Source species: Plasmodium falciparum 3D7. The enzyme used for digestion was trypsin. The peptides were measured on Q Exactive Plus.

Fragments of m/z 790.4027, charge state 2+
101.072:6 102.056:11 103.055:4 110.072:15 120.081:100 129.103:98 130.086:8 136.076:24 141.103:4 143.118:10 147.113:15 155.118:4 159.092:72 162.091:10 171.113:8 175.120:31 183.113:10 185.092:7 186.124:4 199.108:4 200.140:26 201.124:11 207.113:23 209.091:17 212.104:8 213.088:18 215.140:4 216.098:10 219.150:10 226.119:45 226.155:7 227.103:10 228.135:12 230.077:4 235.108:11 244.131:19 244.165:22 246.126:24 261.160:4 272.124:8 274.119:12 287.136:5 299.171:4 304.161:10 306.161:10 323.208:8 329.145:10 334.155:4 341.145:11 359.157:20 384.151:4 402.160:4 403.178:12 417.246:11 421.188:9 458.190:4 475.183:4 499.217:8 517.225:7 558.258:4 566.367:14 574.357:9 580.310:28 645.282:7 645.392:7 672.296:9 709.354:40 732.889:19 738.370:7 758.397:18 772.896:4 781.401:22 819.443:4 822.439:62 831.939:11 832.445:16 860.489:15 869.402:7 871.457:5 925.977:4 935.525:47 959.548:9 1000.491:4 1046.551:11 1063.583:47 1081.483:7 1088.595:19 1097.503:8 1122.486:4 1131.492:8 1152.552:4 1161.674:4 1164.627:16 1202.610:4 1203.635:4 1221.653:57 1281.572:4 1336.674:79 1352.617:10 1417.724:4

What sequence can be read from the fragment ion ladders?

A neutral mass of 1578.791 Da follows from the precursor at m/z 790.4027 with charge 2+.

Here is the y series, read from the C-terminus and starting from water plus a proton (19.018):
y1 175.120: +156.102 = R
y2 304.161: +129.041 = E
y3 417.246: +113.085 = L/I
y4 580.310: +163.064 = Y
y5 709.354: +129.044 = E
y6 822.439: +113.085 = L/I
y7 935.525: +113.086 = L/I
y8 1063.583: +128.058 = Q
y9 1164.627: +101.044 = T
y10 1221.653: +57.026 = G
y11 1336.674: +115.021 = D
End of the y ladder to MH+: 243.12 = maybe D + K, or R + S; order not shown

b series, reading in from the N-terminus, initial value a proton (1.007):
b2 244.131: +243.124 = maybe D + K, or R + S; order not shown
b3 359.157: +115.026 = D
b5 517.225: +158.068 = maybe A + S, or G + T; order not shown
b6 645.282: +128.057 = Q
b8 871.457: +226.175 = a gap consistent with L/I + L/I
b9 1000.491: +129.034 = E

Putting the steps together: (243.124 Da)DGTQLLEYLER. This is not a full sequence. L stands for leucine or isoleucine, which have the same mass.

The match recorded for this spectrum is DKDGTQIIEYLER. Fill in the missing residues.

243.124: DK, 243.122 by calculation
The peptide's calculated mass is 1578.789 Da.

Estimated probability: 99%
Assigned peaks: 101.072 (Q immonium) | 102.056 (E immonium) | 136.076 (Y immonium) | 175.120 (y1) | 226.119 (b2-18) | 227.103 (b2-17) | 244.131 (b2) | 287.136 (y2-17) | 304.161 (y2) | 341.145 (b3-18) | 359.157 (b3) | 402.160 (DGTQ internal) | 417.246 (y3) | 499.217 (b5-18) | 517.225 (b5) | 580.310 (y4) | 645.282 (b6) | 709.354 (y5) | 732.889 (y12^2) | 781.401 (parent-18^2) | 822.439 (y6) | 871.457 (b8) | 935.525 (y7) | 1000.491 (b9) | 1046.551 (y8-17) | 1063.583 (y8) | 1164.627 (y9) | 1203.635 (y10-18) | 1221.653 (y10) | 1336.674 (y11)